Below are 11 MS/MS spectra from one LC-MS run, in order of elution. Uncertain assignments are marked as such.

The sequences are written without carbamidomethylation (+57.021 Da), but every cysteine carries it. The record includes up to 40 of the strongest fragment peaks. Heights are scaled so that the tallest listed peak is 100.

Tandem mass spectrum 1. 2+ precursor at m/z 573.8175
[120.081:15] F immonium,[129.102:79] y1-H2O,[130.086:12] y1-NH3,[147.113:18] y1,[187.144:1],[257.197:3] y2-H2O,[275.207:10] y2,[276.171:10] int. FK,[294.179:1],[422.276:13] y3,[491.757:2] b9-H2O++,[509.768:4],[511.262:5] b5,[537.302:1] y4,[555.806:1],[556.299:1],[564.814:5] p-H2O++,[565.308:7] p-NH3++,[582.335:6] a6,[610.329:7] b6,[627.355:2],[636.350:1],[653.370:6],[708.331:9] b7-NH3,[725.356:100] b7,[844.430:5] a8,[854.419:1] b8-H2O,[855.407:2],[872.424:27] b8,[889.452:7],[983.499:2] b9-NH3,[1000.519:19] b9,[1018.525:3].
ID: RLD[-18.0106]GSVDFKK (confidence 45%) / RLDGS[-18.0106]VDFKK (confidence 40%)
These differ only in where the modification sits.

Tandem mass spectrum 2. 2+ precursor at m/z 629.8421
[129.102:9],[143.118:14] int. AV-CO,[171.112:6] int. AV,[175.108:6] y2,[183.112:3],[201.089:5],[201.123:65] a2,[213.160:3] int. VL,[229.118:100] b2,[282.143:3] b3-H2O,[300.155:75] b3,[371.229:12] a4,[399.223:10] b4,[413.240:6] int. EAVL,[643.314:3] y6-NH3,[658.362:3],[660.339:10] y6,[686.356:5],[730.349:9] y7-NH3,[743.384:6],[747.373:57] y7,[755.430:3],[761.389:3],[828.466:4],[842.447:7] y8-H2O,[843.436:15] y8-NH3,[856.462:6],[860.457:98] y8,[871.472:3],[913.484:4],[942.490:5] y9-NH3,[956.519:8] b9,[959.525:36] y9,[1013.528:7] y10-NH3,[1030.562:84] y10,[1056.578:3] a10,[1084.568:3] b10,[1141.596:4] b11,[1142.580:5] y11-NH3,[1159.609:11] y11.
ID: VEAVLSRSNQGV (confidence 99%)

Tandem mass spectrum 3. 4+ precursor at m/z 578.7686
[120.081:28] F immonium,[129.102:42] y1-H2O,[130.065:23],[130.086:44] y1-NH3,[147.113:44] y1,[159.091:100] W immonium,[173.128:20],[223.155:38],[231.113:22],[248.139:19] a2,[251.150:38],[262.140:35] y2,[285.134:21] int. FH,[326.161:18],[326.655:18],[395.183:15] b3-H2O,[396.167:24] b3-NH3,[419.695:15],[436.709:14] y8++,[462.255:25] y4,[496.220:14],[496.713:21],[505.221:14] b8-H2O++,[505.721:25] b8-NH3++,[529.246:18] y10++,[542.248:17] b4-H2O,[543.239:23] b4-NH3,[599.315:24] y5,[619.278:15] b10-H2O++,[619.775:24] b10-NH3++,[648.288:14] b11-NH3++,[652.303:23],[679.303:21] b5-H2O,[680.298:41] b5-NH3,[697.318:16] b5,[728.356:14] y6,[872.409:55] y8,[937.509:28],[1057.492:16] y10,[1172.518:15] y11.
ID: QFHFHWGSLDGQGSEHTVDK (confidence 90%)

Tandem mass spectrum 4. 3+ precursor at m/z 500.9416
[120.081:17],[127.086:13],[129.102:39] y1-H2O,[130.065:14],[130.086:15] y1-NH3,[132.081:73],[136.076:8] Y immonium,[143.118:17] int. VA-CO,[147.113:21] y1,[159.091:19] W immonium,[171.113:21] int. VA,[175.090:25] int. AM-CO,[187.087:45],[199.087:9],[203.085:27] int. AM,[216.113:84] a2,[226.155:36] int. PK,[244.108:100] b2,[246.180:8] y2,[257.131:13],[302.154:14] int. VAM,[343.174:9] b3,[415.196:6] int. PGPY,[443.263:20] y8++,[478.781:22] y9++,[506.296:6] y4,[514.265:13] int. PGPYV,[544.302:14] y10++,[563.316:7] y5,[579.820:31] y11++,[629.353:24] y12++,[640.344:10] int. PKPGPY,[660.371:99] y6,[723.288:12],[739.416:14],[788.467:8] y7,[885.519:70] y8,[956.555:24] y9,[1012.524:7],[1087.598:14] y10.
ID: GWVAMAPKPGPYVK (confidence 99%)

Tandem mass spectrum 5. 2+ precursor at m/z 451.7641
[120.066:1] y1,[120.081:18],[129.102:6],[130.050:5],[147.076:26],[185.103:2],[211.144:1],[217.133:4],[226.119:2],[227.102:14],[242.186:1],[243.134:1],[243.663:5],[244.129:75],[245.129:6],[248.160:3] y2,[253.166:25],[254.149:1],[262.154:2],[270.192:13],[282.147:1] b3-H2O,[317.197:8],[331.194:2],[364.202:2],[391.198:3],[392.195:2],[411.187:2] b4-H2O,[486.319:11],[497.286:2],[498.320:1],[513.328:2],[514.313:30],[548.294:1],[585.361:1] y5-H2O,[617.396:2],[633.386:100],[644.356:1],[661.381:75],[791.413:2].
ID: EGLELLKT (confidence 45%)

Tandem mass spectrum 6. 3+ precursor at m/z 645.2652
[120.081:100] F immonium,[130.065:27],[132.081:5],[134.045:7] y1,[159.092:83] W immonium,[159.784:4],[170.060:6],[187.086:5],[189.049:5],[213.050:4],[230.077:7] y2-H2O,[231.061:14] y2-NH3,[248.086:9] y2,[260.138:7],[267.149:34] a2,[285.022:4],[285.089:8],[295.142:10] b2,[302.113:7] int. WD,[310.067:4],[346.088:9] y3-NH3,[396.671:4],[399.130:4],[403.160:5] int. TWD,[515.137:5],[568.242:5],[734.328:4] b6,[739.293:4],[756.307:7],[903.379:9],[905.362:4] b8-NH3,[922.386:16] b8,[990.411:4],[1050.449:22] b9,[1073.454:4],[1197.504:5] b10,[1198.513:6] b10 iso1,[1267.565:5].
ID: FFTSHNGMQFSTWDND (confidence 90%)

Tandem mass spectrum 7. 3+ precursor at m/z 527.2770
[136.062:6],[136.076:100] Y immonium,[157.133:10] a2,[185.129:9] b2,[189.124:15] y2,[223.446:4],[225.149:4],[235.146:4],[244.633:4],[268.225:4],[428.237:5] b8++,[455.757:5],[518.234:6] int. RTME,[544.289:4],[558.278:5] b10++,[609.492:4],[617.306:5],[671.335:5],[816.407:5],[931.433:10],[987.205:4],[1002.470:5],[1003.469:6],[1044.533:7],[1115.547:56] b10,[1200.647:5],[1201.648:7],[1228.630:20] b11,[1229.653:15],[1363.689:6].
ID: LADQAVRTMEIYVA (confidence 85%)

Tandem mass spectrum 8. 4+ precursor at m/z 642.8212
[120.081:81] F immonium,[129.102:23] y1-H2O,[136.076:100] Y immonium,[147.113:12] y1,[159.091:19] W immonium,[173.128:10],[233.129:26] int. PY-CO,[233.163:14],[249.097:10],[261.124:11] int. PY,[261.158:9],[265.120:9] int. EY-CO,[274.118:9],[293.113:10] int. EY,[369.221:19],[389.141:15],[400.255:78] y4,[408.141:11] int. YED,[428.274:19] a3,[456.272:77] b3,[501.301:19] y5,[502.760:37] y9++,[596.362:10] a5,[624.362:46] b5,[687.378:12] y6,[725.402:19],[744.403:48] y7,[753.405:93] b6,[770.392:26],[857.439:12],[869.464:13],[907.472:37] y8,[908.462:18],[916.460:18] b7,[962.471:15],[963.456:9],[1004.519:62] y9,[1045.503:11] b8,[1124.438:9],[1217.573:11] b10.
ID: RWLPAEYEDGFSLPYGWTPGVK (confidence 99%)

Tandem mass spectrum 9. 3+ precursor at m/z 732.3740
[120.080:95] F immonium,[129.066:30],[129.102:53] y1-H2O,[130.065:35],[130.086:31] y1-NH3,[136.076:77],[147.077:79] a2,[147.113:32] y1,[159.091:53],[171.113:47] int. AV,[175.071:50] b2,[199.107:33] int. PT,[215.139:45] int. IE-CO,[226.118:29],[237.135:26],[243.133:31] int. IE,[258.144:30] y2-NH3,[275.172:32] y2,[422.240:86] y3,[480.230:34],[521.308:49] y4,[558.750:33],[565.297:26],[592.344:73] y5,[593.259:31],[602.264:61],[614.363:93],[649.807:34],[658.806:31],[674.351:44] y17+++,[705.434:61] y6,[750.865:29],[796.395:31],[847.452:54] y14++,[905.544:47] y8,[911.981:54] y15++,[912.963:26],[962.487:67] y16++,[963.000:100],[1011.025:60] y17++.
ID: SSPTETERCIESLIAVFQK (confidence 99%)

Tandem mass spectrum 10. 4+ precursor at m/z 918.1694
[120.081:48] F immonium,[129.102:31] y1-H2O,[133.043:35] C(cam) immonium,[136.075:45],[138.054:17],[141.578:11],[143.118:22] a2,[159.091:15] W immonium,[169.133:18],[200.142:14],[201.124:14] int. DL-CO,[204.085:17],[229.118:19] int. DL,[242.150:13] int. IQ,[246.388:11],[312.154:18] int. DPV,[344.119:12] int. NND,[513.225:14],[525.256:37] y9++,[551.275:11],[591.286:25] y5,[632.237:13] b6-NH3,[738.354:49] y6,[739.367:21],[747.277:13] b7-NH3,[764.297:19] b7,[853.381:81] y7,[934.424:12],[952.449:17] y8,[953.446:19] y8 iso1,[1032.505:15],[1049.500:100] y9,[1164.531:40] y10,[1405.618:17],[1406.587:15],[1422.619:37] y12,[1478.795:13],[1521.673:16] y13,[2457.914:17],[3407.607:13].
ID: GLCGNFDGIQNNDLTSSNLQVEEDPVDFGNSWK (confidence 90%)

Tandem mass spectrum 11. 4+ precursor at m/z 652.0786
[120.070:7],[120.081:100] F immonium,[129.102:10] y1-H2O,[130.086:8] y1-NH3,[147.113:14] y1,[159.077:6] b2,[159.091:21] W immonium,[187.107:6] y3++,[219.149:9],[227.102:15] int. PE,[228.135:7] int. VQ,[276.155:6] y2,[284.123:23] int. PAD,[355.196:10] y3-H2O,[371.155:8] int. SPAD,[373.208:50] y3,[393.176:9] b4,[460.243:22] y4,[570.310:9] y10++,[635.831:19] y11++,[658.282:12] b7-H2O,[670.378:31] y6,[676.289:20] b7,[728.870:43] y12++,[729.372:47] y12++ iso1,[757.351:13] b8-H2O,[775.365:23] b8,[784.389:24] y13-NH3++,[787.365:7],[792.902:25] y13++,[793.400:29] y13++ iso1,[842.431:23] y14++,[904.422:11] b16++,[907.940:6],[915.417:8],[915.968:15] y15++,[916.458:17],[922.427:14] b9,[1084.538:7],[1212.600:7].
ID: TGFSPADVFVQWMQRGQPLSPEK (confidence 99%)

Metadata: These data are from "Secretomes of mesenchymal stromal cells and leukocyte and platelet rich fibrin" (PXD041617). The material is from Homo sapiens. Recorded for this sample: material: L-PRF conditioned medium; extract: conditioned medium, 3 kDa ultrafiltration. The proteins underwent trypsin digestion. Fragmentation: HCD; instrument: LTQ Orbitrap Elite.